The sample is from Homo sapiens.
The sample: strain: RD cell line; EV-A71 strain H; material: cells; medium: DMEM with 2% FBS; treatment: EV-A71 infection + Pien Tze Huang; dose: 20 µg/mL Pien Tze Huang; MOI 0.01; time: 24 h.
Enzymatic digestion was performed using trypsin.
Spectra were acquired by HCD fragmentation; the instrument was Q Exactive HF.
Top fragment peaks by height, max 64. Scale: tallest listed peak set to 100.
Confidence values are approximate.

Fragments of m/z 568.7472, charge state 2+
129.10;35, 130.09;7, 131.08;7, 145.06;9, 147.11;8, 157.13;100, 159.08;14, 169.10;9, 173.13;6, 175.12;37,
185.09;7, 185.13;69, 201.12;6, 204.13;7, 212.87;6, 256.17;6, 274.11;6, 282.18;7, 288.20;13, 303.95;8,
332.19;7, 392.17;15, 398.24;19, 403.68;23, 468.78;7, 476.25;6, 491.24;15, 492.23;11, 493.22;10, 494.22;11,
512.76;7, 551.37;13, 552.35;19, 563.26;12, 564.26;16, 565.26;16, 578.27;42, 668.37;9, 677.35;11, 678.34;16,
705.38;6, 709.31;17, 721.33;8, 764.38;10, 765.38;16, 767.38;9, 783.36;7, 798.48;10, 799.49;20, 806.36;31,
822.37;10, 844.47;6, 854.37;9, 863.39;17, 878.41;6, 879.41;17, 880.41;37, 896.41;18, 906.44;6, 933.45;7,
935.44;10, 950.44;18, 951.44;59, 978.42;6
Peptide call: TGN[+0.9840]GPMSVC[+57.0215]GR
Match confidence: 99%
Chemical formula: C43H73N15O17S2; Error: +4.2 ppm; Bonds covered: 8 of 10; Order taken from the database: T1-G2, C9-G10
Ions assigned: 175.12 y1, 392.17 y3, 491.24 y4, 578.27 y5, 709.31 y6, 806.36 y7, 403.68 y7++, 863.39 y8, 978.42 y9, 159.08 b2, 274.11 b3, 131.08 a2